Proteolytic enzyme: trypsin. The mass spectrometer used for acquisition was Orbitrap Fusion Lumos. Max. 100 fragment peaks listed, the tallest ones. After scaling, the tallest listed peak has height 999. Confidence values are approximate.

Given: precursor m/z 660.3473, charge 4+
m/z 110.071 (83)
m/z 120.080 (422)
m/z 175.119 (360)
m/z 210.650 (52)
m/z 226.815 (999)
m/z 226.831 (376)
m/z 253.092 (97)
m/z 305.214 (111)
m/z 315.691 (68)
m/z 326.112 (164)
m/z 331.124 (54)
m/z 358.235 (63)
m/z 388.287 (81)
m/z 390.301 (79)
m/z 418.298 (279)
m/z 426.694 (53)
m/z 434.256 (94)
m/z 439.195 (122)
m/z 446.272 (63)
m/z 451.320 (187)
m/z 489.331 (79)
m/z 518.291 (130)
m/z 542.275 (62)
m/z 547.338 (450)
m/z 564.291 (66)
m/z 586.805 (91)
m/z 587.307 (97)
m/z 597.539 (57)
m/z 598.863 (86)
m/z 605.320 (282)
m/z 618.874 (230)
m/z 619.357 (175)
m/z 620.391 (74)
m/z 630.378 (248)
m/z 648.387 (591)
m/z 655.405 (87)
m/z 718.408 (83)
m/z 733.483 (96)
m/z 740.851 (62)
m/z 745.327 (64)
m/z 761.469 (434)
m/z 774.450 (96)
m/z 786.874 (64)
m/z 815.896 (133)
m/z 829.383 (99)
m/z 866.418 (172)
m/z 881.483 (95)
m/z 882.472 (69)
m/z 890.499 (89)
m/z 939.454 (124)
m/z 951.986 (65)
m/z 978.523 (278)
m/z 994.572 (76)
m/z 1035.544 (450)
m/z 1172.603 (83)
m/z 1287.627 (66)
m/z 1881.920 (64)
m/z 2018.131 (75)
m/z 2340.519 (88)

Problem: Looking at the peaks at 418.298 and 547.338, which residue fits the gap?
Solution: A gap of 129.040 fits glutamate (E), residue mass 129.043.

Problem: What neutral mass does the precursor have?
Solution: 2637.360 Da [(m/z − 1.00728) × 4].

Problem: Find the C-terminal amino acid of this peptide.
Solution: Arginine, written R.

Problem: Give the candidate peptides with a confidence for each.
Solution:
1) [+304.2071]-IETLFTNDLDHGPYISETLR (firm, 99%)

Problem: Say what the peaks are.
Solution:
- immonium H, 110.071
- immonium F, 120.080
- y1, 175.119
- int DH, 253.092
- cleaved tag, 305.214
- int TND, 331.124
- a1, 390.301
- b1, 418.298
- y4, 518.291
- b2, 547.338
- y10++, 586.805
- y10++ isotope, 587.307
- y5, 605.320
- a3, 620.391
- b3-H2O, 630.378
- b3, 648.387
- y6, 718.408
- b4, 761.469
- y16++, 939.454
- b14-H2O++, 951.986
- y8, 978.523
- y9, 1035.544
- y10, 1172.603
- y11, 1287.627

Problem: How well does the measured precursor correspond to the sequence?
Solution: m/z calculated: 660.3475. Resulting error: -0.4 ppm.

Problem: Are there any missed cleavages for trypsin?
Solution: No, none.

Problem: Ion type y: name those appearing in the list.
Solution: y1, y4, y5, y6, y8, y9, y10, y11 and y16.

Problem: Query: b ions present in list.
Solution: b1, b2, b3 and b4.